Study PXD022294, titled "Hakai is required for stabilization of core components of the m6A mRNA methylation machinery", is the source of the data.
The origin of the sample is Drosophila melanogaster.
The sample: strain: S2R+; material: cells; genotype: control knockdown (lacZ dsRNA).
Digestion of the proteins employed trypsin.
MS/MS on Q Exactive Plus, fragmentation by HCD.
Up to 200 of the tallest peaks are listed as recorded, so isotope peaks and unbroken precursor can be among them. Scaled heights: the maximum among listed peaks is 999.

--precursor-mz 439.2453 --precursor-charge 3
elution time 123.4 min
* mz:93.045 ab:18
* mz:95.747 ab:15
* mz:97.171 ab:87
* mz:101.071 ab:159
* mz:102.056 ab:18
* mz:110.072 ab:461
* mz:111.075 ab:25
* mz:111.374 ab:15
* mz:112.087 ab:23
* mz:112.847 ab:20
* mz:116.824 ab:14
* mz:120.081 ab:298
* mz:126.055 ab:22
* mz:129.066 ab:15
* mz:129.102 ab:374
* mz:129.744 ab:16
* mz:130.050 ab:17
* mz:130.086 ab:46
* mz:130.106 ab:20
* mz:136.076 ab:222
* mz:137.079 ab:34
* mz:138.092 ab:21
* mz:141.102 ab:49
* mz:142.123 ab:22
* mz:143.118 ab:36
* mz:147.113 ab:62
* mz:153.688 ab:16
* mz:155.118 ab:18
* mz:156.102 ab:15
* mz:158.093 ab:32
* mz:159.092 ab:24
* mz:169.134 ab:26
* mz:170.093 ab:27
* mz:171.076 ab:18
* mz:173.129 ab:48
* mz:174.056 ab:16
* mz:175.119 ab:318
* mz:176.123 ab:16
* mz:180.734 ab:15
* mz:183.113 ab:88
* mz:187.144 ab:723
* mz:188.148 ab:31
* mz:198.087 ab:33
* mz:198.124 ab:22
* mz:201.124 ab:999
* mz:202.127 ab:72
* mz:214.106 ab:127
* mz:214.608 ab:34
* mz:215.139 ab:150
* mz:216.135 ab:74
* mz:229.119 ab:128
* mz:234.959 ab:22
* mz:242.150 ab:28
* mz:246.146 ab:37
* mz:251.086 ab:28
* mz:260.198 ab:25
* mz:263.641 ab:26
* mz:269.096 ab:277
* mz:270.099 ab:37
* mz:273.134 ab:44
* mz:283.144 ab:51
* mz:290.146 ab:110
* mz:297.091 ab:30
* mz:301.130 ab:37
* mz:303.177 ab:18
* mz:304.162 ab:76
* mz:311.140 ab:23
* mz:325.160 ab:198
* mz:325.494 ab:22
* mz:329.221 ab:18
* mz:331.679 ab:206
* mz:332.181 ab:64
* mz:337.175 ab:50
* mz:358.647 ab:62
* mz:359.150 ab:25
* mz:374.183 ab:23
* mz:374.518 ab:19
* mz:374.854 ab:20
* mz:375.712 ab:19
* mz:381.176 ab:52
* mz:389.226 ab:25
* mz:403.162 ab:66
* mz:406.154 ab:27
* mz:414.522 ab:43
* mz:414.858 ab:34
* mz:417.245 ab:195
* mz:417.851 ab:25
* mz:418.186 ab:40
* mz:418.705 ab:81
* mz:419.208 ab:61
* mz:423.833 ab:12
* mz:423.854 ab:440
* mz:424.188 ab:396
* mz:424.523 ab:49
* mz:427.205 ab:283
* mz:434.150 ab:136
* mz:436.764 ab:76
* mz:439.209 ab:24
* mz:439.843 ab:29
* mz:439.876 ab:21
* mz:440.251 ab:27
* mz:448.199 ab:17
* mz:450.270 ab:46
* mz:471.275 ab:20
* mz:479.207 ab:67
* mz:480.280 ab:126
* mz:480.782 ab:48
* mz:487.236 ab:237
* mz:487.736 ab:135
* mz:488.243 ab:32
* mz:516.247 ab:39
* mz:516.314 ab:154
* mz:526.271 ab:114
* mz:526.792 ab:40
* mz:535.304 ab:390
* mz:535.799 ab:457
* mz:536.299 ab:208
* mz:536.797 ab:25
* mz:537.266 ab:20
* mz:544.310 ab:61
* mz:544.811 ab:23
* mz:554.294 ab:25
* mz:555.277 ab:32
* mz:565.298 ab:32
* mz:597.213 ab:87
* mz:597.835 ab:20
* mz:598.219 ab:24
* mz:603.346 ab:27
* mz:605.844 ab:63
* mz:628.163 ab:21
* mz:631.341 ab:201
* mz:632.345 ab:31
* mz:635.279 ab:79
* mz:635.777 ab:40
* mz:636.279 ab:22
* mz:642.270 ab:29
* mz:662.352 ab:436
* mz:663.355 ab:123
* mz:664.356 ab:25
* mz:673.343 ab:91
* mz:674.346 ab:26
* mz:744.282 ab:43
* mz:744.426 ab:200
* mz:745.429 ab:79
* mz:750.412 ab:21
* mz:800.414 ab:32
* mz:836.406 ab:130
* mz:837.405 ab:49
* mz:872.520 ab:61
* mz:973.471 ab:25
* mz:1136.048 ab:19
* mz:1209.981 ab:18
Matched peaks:
ion	m/z
a2	201.12
y9-NH3 2+	535.80
y9-H2O 2+	535.30
y1	175.12
y9-NH3 2+ M+1	536.30
y5	631.34
y6	744.43
y3	417.25
Q immonium	101.07
y4	516.31
b2	229.12
y8 2+	480.28
y6 M+1	745.43
y2	304.16
y7 2+	436.76
a2 M+1	202.13
y9 2+	544.31
y7	872.52
y8 2+ M+1	480.78
b7	800.41
y1-NH3	158.09
b5-NH3	555.28
y5 M+1	632.35
y9-NH3 2+ M+2	536.80
b5-H2O	554.29
R-NH3 immonium	112.09
y9 2+ M+1	544.81
y8-H2O 2+	471.28
E immonium	102.06
internal SKL	329.22
y1 M+1	176.12
Best candidate: DLQSKLDVLER [99%]
Calculated mass: 1314.7143 Da
Cleavages seen: 9 of 10
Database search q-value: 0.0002
Organism: Drosophila melanogaster
Observed mass: 1314.714 Da
Likely co-fragmented peptide: C(nem)LHYFVHDR, charge 3, m/z 438.87; its peaks: y2 290.15, y3 427.21, b3 479.21, y4 526.27, b4 642.27, y5 673.34, y6 836.41, y7 973.47